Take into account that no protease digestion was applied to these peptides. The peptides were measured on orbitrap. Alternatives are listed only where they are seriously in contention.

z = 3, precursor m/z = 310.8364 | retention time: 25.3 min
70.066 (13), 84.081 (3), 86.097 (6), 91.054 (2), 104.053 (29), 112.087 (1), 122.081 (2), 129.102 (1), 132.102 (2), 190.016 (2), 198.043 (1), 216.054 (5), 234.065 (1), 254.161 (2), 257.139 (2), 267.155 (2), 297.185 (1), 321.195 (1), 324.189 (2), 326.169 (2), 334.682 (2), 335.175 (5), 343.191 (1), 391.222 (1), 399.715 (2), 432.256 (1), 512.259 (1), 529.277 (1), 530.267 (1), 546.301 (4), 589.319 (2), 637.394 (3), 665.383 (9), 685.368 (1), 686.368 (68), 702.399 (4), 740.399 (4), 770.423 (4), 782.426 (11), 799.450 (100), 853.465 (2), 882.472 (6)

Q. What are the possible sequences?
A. MPRNGSRL 0.99

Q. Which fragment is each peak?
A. 70.066 -> imm P | 86.097 -> imm L/I | 104.053 -> imm M | 112.087 -> imm R-NH3 | 132.102 -> y1 | 254.161 -> internal-PR | 267.155 -> y7+++ | 343.191 -> y6-NH3++ | 391.222 -> y7-H2O++ | 432.256 -> y4 | 512.259 -> internal-PRNGS | 529.277 -> y5-NH3 | 546.301 -> y5 | 685.368 -> y6-NH3 | 702.399 -> y6 | 782.426 -> y7-NH3 | 799.450 -> y7